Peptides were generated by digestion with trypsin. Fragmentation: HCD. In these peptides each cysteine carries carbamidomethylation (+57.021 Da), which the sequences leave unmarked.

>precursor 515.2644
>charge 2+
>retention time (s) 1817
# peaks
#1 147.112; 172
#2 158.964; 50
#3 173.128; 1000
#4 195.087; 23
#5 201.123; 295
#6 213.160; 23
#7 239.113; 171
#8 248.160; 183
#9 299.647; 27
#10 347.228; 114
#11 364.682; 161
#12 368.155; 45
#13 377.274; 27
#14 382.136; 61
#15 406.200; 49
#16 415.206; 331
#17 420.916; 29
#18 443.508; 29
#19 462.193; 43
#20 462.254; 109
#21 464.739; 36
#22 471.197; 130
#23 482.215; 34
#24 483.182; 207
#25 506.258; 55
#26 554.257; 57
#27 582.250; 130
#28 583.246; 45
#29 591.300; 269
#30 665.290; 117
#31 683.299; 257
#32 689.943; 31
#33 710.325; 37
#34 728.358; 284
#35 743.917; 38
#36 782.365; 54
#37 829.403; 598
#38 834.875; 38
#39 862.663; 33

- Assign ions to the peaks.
  147.11 y1
248.16 y2
347.23 y3
462.25 y4
591.30 y5
728.36 y6
364.68 y6²⁺
829.40 y7
415.21 y7²⁺
464.74 y8²⁺
201.12 b2
683.30 b6
782.37 b7
406.20 y7-H2O²⁺
665.29 b6-H2O
173.13 a2
506.26 precursor-H2O²⁺
239.11 int TH
368.16 int THE
382.14 int HED
483.18 int THED

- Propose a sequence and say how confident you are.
  TVTHEDVTK
Conf.: secure, 99%

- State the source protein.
  Propionyl-CoA carboxylase beta chain (B9G79_00430, A0A1Z3N3T2, Bdellovibrio bacteriovorus), residues 208 to 216.